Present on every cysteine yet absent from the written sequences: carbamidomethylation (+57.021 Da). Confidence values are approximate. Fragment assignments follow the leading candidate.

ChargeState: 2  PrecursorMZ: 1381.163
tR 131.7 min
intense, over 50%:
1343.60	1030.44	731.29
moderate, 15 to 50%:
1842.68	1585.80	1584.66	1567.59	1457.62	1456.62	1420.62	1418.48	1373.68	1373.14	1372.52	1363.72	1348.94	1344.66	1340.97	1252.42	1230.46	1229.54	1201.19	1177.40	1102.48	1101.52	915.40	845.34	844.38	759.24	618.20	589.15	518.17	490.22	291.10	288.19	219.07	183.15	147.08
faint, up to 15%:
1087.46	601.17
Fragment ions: 288.19 -> y2, 490.22 -> y4, 518.17 -> b4, 589.15 -> b5, 601.17 -> y5-NH3, 618.20 -> y5, 731.29 -> y6, 759.24 -> b7, 844.38 -> y7, 845.34 -> y7 isotope, 915.40 -> y8, 1030.44 -> y9, 1087.46 -> y19++, 1101.52 -> y10, 1102.48 -> y10 isotope, 1177.40 -> b10, 1229.54 -> y11, 1230.46 -> y11 isotope, 1343.60 -> y12, 1344.66 -> y12 isotope, 1372.52 -> parent-H2O++, 1373.14 -> parent-NH3++, 1418.48 -> b12, 1456.62 -> y13, 1584.66 -> y14, 1842.68 -> y16
Hits: {"LQM[+15.9949]EAGLCEEQLNQADALLQSDIR": 0.99}
Modifications: oxidation on M3
Elemental formula: C113H189N33O43S2
Monoisotopic mass: 2760.3058 Da
Species: Mus musculus
Neutral mass: 2760.311 Da
Order not shown by the fragments: L1-E4, G6-L7, S21-D22, I23-R24

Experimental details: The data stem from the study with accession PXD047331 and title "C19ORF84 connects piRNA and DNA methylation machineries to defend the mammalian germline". The sample is from Mus musculus. Proteins were digested with trypsin. Fragmentation: HCD; instrument: Orbitrap Fusion Lumos. Fragment m/z values are accurate only to about 0.5.